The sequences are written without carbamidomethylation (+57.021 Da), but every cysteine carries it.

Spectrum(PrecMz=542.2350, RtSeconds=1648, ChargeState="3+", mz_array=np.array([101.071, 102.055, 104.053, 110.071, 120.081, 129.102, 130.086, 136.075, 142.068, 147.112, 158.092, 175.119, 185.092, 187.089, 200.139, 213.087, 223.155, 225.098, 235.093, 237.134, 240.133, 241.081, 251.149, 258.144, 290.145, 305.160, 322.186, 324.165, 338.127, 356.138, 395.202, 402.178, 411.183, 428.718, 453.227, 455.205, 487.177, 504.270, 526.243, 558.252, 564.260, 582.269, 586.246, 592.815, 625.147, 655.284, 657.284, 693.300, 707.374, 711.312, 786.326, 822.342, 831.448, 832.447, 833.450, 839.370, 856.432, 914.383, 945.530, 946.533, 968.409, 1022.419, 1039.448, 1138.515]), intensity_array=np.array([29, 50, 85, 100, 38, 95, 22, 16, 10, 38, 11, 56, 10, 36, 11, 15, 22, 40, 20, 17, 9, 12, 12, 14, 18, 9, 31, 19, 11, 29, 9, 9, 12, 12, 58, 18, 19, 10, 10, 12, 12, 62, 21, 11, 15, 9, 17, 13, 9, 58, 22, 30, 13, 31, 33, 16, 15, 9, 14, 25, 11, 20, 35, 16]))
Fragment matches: imm. H = 110.071 | imm. M = 104.053 | y(4) = 582.269 | y(3) = 453.227 | y(5) = 711.312 | y(1) = 175.119 | imm. E = 102.055 | internal SH = 225.098 | imm. F = 120.081 | y(8) = 1039.448 | y(2) = 322.186 | y(6)-NH3 = 822.342 | internal MSH = 356.138 | imm. Q = 101.071 | b(7) = 786.326 | b(5) = 586.246 | a(2) = 235.093 | y(8)-NH3 = 1022.419 | internal SHV = 324.165 | b(4) = 487.177 | internal MSHV = 455.205 | internal HV = 237.134 | b(6) = 657.284 | y(6) = 839.370 | y(9) = 1138.515 | y(5)-H2O = 693.300 | a(5) = 558.252 | y(6)-H2O(2+) = 411.183 | y(4)-H2O = 564.260 | y(7) = 968.409 | internal MSH-H2O = 338.127 | y(1)-NH3 = 158.092 | internal SHVA = 395.202 | b(8) = 914.383 | y(2)-NH3 = 305.160
Top candidate: MMSHVAEQEEMFR
Assignment confidence: secure, 99%
Calculated mass: 1623.6844 Da
Precursor mass error: -0.7 ppm
Explained intensity: 65%
Backbone bonds with an ion: 9 of 12
From protein: Inter-alpha-trypsin inhibitor heavy chain H4 (ITIH4, Q3T052)
Residues: 523-535
Protein's organism: Bos taurus
Order taken from the database: M1-H4

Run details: Organisms in this study: Homo sapiens and Mycobacterium tuberculosis H37Rv. Sample conditions: material: exhaled breath condensate; extract: total protein, trypsin digest. Protein digestion was performed with trypsin. Mass spectrometer used: Q Exactive HF-X.